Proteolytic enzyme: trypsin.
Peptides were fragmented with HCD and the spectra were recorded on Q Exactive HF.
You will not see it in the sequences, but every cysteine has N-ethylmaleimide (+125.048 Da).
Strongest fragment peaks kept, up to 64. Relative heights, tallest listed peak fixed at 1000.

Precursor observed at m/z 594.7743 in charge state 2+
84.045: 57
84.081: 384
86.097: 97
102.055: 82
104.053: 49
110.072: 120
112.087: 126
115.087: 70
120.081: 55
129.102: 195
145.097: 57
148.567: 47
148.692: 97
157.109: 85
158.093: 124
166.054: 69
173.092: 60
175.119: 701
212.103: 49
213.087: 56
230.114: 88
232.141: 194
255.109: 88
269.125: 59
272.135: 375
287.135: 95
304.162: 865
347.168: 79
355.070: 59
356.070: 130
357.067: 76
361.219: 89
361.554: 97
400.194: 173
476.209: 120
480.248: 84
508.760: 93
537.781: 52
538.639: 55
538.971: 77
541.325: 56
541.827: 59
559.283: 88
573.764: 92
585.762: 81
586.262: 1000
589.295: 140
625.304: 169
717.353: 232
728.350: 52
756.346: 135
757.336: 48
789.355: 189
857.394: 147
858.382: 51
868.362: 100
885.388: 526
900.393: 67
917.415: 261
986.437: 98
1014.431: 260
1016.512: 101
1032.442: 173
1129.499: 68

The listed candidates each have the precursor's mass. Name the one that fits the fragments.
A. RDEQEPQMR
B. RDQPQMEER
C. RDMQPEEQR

(B)

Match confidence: 0.99
Annotated peaks: 84.045 is imm E-H2O, 102.055 is imm E, 104.053 is imm M, 112.087 is imm R-NH3, 157.109 is y1-H2O+, 158.093 is y1-NH3+, 175.119 is y1+, 255.109 is b2-NH3+, 272.135 is b2+, 287.135 is y2-NH3+, 304.162 is y2+, 400.194 is b3+, 586.262 is precursor-NH3++, 625.304 is b5+, 728.350 is a6+, 756.346 is b6+, 789.355 is y6+, 857.394 is a7+, 868.362 is b7-NH3+, 885.388 is b7+, 900.393 is y7-NH3+, 917.415 is y7+, 986.437 is a8+, 1014.431 is b8+, 1032.442 is y8+